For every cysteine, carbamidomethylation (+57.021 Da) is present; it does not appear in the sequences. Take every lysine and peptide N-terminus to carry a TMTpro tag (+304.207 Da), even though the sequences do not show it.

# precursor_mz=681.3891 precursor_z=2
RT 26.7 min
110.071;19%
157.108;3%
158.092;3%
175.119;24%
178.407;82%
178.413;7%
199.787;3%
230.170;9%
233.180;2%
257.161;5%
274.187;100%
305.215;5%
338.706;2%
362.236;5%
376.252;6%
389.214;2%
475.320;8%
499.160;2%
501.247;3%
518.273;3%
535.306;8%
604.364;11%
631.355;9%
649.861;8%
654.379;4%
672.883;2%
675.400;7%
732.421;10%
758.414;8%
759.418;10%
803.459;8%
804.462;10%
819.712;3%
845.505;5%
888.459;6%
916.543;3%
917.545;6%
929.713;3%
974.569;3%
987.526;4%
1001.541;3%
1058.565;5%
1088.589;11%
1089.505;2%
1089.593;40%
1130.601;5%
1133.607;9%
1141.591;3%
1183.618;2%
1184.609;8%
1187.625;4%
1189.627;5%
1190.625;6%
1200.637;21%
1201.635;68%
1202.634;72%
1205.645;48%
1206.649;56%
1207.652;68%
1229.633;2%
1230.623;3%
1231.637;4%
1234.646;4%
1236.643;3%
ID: GIEAQLGDVR [confident, 99%]
Modifications: only the fixed ones | Calculated mass: 1360.7635 Da | Bond coverage: 9 of 9 | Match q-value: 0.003 | Protein: Keratin, type I cytoskeletal 19 (KRT19, P08727) | Position in protein: 344-353 | Taxon: Homo sapiens | Neutral mass: 1360.764 Da | Specificity: one end was not made by the enzyme
Assignments: 274.19 = y2, 175.12 = y1, 604.36 = b3, 1088.59 = b8, 475.32 = b2, 758.41 = y7, 803.46 = b5, 675.40 = b4, 362.24 = b1, 305.22 = intact tag, 257.16 = y2-NH3, 916.54 = b6, 157.11 = y1-H2O, 158.09 = y1-NH3, 389.21 = y3

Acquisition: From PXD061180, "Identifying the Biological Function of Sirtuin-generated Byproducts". The sample comes from Homo sapiens. Sample conditions: strain: HCT116; material: cell lysate; extract: soluble fraction after 48-58 °C heat gradient; multiplexed treatments: water control, O-acetyl-ADP-ribose, ADP-ribose, nicotinamide, NAD, AMP (1 mM each). Cleaved with trypsin. These are HCD spectra acquired on Orbitrap Fusion Lumos.